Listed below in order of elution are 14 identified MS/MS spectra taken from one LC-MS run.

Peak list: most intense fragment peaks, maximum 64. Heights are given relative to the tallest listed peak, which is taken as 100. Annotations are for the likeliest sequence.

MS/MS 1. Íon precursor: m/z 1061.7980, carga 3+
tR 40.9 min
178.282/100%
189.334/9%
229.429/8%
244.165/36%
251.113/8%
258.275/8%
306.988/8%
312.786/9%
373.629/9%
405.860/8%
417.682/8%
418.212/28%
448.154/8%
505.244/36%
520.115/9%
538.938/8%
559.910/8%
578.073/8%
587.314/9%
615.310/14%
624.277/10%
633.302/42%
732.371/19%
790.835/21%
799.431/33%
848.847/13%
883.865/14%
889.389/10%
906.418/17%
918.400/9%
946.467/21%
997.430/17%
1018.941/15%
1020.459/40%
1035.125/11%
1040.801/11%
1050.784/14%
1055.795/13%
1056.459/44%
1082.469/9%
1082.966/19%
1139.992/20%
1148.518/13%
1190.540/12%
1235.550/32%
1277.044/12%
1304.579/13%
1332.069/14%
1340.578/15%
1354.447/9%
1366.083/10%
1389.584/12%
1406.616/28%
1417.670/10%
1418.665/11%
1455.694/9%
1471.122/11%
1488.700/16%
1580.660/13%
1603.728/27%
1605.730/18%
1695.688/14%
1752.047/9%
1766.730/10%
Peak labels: 244.17 y(2); 418.21 y(3); 505.24 y(4); 633.30 y(5); 732.37 y(6); 906.42 y(7); 1020.46 y(8); 1148.52 y(9); 1235.55 y(10); 1406.62 y(12); 1580.66 y(13); 790.84 y(13)++; 1695.69 y(14); 1766.73 y(15); 883.87 y(15)++; 997.43 y(18)++; 615.31 b(5); 799.43 b(7); 946.47 b(8); 1190.54 b(10); 624.28 b(11)++; 1304.58 b(12); 1417.67 b(13); 1488.70 b(14); 1603.73 b(15); 889.39 b(16)++; 1082.47 b(20)++; 1389.58 y(12)-NH3; 587.31 a(5); 1055.80 parent-H2O+++; 1082.97 b(20)++ 13C; 1418.67 b(13) 13C
Call: SERLEALM[+15.9949]DEGGLADC[+71.0371]GNSQNC[+71.0371]VQSC[+71.0371]PK, probability 90%

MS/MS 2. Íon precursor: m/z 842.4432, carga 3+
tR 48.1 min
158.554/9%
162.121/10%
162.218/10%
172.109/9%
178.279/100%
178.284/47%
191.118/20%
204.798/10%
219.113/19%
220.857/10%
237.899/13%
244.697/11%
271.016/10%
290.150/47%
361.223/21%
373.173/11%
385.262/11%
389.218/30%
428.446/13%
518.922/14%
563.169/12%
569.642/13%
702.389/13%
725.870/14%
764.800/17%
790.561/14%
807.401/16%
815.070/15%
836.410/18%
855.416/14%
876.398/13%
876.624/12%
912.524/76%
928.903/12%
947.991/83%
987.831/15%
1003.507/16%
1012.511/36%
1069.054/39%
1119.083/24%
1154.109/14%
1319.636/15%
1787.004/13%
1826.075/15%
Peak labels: 702.39 y(6); 912.52 y(8); 947.99 y(16)++; 1069.05 y(18)++; 1154.11 y(20)++; 219.11 b(2); 290.15 b(3); 389.22 b(4); 725.87 b(13)++; 807.40 b(14)++; 191.12 a(2); 361.22 a(4)
Call: AFAVIEPAEKQEHYPLSLAQQR, probability 90%

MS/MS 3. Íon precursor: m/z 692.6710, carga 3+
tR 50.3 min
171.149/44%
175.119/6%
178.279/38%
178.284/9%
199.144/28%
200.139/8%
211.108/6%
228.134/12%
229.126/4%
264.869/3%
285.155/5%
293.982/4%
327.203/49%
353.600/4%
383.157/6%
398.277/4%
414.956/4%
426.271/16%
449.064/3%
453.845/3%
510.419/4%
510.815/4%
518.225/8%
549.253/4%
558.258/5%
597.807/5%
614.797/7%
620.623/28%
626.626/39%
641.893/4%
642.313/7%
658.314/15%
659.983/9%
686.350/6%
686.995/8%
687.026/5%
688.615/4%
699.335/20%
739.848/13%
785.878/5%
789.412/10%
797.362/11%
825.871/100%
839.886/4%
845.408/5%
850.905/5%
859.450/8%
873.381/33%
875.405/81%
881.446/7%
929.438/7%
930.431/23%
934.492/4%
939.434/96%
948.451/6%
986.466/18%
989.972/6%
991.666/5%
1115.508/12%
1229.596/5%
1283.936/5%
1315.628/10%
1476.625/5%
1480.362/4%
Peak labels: 175.12 y(1); 642.31 y(5); 699.34 y(6); 873.38 y(7); 986.47 y(8); 1115.51 y(9); 558.26 y(9)++; 614.80 y(10)++; 1315.63 y(11); 658.31 y(11)++; 739.85 y(12)++; 797.36 y(13)++; 825.87 y(14)++; 875.41 y(15)++; 939.43 y(16)++; 626.63 y(16)+++; 199.14 b(2); 327.20 b(3); 426.27 b(4); 549.25 y(9)-H2O++; 930.43 y(16)-H2O++; 171.15 a(2); 398.28 a(4); 687.00 parent-NH3+++; 200.14 int(VQ-CO); 228.13 int(VQ); 285.16 int(QVG)
Call: VVQVGDYSLELC[+71.0371]GGC[+71.0371]HVR, probability 90%

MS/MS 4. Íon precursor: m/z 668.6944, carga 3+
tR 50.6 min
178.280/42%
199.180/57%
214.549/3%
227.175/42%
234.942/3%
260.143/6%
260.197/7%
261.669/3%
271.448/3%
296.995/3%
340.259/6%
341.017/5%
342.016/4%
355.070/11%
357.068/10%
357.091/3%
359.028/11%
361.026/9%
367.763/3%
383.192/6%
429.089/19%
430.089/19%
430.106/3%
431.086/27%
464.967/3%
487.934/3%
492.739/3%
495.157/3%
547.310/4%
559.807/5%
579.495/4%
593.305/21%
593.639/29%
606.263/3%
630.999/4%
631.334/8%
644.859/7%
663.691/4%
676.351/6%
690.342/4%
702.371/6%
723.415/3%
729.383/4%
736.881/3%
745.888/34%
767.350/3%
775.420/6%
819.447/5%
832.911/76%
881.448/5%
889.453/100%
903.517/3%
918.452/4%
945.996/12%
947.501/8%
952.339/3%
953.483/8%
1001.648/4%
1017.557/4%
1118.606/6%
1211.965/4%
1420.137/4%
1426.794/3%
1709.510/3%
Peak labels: 260.20 y(2); 547.31 y(5); 676.35 y(6); 775.42 y(7); 903.52 y(8); 1017.56 y(9); 1118.61 y(10); 559.81 y(10)++; 644.86 y(12)++; 702.37 y(13)++; 745.89 y(14)++; 832.91 y(15)++; 889.45 y(16)++; 593.31 y(16)+++; 946.00 y(17)++; 631.00 y(17)+++; 227.18 b(2); 340.26 b(3); 729.38 b(13)++; 736.88 y(14)-H2O++; 199.18 a(2); 593.64 y(16)+++ 13C; 631.33 y(17)+++ 13C
Call: LLLC[+71.0371]SDGLTNKVEGTELK, probability 90%

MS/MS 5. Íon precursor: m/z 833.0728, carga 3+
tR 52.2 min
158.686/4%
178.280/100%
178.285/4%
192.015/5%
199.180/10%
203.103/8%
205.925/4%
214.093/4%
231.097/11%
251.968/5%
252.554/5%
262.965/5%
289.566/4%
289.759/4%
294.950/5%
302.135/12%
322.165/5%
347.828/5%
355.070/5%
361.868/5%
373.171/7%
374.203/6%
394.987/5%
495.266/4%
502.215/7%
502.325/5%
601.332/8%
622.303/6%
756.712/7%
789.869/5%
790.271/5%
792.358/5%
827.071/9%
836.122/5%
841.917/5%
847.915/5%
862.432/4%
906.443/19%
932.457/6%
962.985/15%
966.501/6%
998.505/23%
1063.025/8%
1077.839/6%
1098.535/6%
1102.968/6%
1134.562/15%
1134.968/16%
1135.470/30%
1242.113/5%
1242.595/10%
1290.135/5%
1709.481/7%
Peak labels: 601.33 y(5); 1242.60 y(11); 841.92 y(15)++; 906.44 y(16)++; 962.99 y(17)++; 998.51 y(18)++; 1063.03 y(19)++; 1098.54 y(20)++; 231.10 b(2); 302.14 b(3); 373.17 b(4); 502.22 b(5); 203.10 a(2); 827.07 parent-H2O+++
Call: TEAAEALENVNLPDDAKDPEISR, probability 90%

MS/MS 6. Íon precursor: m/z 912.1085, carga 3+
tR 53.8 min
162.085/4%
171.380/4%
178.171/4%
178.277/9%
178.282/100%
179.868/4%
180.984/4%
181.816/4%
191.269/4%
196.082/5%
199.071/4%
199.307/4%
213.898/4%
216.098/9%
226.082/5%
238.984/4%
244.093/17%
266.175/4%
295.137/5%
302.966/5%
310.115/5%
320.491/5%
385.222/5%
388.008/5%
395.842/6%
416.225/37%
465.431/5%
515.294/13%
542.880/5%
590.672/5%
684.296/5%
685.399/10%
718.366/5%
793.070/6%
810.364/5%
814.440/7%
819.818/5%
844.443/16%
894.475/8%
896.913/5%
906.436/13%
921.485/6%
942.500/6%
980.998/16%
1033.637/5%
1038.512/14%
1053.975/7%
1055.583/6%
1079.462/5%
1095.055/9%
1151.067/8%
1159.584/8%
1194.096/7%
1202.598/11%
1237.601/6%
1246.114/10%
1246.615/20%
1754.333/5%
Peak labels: 416.23 y(4); 515.29 y(5); 685.40 y(7); 814.44 y(8); 942.50 y(9); 1055.58 y(10); 844.44 y(16)++; 981.00 y(18)++; 1038.51 y(19)++; 1095.06 y(20)++; 1202.60 y(22)++; 1246.11 y(23)++; 244.09 b(2); 896.91 b(16)++; 1053.98 b(19)++; 1194.10 y(22)-NH3++; 1237.60 y(23)-NH3++; 226.08 b(2)-H2O; 216.10 a(2); 906.44 parent-NH3+++; 1246.62 y(23)++ 13C
Call: NESSQLDC[+71.0371]VGFNKGELQEGIVPGSR, probability 90%

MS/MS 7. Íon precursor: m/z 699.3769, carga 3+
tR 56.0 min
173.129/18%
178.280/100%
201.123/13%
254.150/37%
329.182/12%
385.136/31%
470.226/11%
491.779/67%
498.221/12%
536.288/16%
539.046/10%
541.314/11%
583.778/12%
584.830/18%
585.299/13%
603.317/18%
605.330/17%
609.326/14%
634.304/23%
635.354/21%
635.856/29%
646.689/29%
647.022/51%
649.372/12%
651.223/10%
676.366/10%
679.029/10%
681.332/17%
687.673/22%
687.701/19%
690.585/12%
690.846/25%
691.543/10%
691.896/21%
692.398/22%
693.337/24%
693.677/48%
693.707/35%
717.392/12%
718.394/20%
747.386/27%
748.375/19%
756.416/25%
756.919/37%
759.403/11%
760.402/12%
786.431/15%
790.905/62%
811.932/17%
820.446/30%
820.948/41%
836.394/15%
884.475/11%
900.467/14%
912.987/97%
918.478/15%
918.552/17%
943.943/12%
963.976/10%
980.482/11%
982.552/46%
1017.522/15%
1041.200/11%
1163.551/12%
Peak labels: 536.29 y(4); 649.37 y(5); 786.43 y(6); 982.55 y(8); 491.78 y(8)++; 541.31 y(9)++; 584.83 y(10)++; 635.35 y(11)++; 691.90 y(12)++; 756.42 y(13)++; 820.45 y(14)++; 884.48 y(15)++; 912.99 y(16)++; 646.69 y(17)+++; 329.18 b(4); 585.30 b(6); 918.55 y(8)-CH4SO; 811.93 y(14)-NH3++; 254.15 b(3)-H2O; 693.71 parent-NH3+++; 635.86 y(11)++ 13C; 647.02 y(17)+++ 13C; 692.40 y(12)++ 13C; 756.92 y(13)++ 13C; 820.95 y(14)++ 13C
Call: ASIGQQELTSVPVHIIM[Oxidation]TR, probability 99%

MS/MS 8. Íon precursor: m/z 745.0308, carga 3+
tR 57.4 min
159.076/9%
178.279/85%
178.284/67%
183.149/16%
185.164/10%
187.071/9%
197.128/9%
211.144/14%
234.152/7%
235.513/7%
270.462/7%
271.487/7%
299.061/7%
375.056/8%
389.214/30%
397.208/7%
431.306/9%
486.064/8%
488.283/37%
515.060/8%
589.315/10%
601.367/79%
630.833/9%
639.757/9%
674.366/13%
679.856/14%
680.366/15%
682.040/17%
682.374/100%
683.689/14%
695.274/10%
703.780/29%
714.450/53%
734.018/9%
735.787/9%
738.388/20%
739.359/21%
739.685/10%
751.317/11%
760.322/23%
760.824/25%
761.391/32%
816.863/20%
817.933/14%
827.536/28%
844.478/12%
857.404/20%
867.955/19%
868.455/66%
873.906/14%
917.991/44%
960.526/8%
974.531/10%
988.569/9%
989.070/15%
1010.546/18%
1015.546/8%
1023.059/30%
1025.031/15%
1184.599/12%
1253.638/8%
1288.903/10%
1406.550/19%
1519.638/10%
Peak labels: 389.21 y(4); 488.28 y(5); 601.37 y(6); 714.45 y(7); 827.54 y(8); 639.76 b(11)++; 1406.55 b(12); 703.78 b(12)++; 1519.64 b(13); 760.32 b(13)++; 816.86 b(14)++; 867.96 y(16)-H2O++; 695.27 b(12)-NH3++; 751.32 b(13)-H2O++; 739.36 parent-NH3+++; 760.82 b(13)++ 13C
Call: EMGYHIETSDDQLLIVGGQK, probability 90%

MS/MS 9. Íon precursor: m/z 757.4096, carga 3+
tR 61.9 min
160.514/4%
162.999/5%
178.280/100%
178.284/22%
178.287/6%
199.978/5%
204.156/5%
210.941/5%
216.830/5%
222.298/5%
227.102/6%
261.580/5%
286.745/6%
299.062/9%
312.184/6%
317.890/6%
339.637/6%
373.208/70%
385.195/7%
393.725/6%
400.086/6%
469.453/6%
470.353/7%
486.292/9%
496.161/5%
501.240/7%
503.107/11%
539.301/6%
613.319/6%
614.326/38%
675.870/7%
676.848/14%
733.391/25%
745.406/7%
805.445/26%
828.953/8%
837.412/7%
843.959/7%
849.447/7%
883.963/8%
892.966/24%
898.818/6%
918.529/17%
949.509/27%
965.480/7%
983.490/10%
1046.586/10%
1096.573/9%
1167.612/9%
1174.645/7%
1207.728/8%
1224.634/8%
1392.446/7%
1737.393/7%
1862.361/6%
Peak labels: 373.21 y(3); 486.29 y(4); 805.45 y(7); 918.53 y(8); 1046.59 y(9); 1174.65 y(10); 828.95 y(15)++; 501.24 b(4); 614.33 b(5); 983.49 b(9); 1096.57 b(10); 1224.63 b(11); 676.85 b(12)++; 733.39 b(13)++; 892.97 b(16)++; 949.51 b(17)++; 965.48 b(9)-H2O; 883.96 b(16)-H2O++; 227.10 int(PE)
Call: RTDQIPNGTLQQITFAIPEK, probability 90%

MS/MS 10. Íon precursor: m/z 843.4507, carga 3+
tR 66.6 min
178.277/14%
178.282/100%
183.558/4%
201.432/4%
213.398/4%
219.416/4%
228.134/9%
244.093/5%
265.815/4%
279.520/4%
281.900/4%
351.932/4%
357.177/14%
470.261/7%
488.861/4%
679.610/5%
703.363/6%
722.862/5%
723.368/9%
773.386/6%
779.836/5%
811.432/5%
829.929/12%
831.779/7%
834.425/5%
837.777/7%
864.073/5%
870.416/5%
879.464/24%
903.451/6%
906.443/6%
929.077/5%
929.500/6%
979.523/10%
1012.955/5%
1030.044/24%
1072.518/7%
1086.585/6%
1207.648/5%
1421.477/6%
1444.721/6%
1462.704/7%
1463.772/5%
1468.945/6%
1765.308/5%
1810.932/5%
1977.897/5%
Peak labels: 1072.52 y(9); 1444.72 y(13); 722.86 y(13)++; 773.39 y(14)++; 829.93 y(15)++; 879.46 y(16)++; 979.52 y(18)++; 1030.04 y(19)++; 1086.59 y(20)++; 228.13 b(2); 357.18 b(3); 470.26 b(4); 837.78 parent-NH3+++
Call: LNEITTVVITGLTTPHC[+71.0371]VSTTTR, probability 90%

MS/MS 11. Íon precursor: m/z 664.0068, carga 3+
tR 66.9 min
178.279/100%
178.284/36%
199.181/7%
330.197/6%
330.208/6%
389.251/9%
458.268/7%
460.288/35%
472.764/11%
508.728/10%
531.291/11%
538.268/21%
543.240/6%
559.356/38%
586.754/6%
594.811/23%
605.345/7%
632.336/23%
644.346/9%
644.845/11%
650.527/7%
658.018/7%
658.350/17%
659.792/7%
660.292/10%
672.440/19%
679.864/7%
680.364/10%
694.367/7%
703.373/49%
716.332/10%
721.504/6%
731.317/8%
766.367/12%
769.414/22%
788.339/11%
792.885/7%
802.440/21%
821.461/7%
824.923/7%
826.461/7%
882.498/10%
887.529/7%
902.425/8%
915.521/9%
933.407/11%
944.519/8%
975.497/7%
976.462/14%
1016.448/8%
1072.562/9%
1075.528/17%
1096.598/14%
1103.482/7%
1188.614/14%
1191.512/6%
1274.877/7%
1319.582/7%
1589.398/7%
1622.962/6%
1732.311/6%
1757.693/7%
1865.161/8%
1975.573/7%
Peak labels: 389.25 y(3); 460.29 y(4); 559.36 y(5); 672.44 y(6); 887.53 y(8); 731.32 b(6); 788.34 b(7); 1016.45 b(9); 508.73 b(9)++; 1103.48 b(10); 659.79 b(12)++; 716.33 b(13)++; 1072.56 y(10)-NH3; 543.24 b(10)-H2O++; 586.75 b(11)-H2O++; 660.29 b(12)++ 13C
Call: AHIM[Oxidation]DFGIDSSQLVALTR, probability 90%

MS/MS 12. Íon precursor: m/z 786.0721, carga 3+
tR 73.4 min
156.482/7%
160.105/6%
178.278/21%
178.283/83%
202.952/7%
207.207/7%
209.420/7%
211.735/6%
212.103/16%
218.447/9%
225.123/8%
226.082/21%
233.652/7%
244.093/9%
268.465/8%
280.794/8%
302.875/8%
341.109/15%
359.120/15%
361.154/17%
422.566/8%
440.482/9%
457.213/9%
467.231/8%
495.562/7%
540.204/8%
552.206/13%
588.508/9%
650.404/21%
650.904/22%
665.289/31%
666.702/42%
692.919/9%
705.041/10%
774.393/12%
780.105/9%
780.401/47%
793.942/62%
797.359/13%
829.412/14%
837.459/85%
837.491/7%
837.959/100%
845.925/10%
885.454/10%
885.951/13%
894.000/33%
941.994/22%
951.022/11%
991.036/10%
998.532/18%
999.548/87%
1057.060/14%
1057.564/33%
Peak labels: 650.40 y(12)++; 793.94 y(15)++; 837.46 y(16)++; 894.00 y(17)++; 951.02 y(18)++; 999.55 y(19)++; 666.70 y(19)+++; 1057.06 y(20)++; 705.04 y(20)+++; 244.09 b(2); 359.12 b(3); 991.04 y(19)-NH3++; 226.08 b(2)-H2O; 341.11 b(3)-H2O; 552.21 b(5)-H2O; 665.29 b(6)-H2O; 797.36 b(15)-H2O++; 780.40 parent-NH3+++; 212.10 int(PN); 650.90 y(12)++ 13C; 837.96 y(16)++ 13C; 1057.56 y(20)++ 13C
Call: ENDPNLSGDDVREGLTAIISIK, probability 90%

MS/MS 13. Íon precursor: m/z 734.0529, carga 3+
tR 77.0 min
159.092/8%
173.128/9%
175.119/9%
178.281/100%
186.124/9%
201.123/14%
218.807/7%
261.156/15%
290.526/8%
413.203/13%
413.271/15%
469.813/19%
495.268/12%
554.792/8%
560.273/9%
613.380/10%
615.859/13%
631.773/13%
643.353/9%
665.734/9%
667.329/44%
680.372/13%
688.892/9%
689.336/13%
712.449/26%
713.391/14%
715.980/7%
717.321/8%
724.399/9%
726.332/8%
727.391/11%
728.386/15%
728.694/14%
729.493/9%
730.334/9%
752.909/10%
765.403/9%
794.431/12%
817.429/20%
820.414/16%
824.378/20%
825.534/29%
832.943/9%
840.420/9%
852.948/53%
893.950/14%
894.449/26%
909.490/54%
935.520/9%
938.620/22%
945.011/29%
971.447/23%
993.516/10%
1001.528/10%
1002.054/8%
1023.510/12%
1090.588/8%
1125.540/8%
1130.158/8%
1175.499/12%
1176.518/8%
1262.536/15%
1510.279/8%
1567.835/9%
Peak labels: 261.16 y(2); 824.38 y(7); 971.45 y(8); 1175.50 y(10); 1262.54 y(11); 631.77 y(11)++; 613.38 b(5); 712.45 b(6); 825.53 b(7); 413.27 b(7)++; 938.62 b(8); 469.81 b(8)++; 688.89 b(12)++; 175.12 b(3)-H2O++; 680.37 b(12)-NH3++
Call: IRPVFVLLSGM[Oxidation]FGDYDINK, probability 90%

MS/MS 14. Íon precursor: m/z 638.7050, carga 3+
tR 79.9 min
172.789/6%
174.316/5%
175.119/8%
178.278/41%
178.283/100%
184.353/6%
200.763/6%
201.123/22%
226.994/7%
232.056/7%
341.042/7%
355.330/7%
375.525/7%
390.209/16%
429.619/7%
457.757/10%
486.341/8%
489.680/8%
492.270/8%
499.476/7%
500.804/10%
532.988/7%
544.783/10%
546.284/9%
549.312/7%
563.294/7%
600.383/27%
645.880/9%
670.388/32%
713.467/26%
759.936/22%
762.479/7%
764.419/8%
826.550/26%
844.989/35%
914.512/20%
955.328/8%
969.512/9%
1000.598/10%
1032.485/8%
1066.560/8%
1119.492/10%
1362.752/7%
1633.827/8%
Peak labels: 175.12 y(1); 486.34 y(4); 600.38 y(5); 713.47 y(6); 826.55 y(7); 1000.60 y(8); 500.80 y(8)++; 670.39 b(6); 914.51 b(8); 457.76 b(8)++; 544.78 b(9)++; 764.42 b(13)++
Call: RILTGEPFC[+71.0371]LINVVLR, probability 90%

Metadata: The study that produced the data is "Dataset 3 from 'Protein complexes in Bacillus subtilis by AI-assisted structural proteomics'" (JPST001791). Sample source (organism): Bacillus subtilis subsp. subtilis str. 168. Conditions of this sample: strain: 168; material: cells, soluble proteome; treatment: in-cell crosslinking with DSSO; extract: crosslinked peptides enriched by cation exchange and size exclusion chromatography. Cleavage enzyme: trypsin. Mass spectrometer: Orbitrap Fusion Lumos.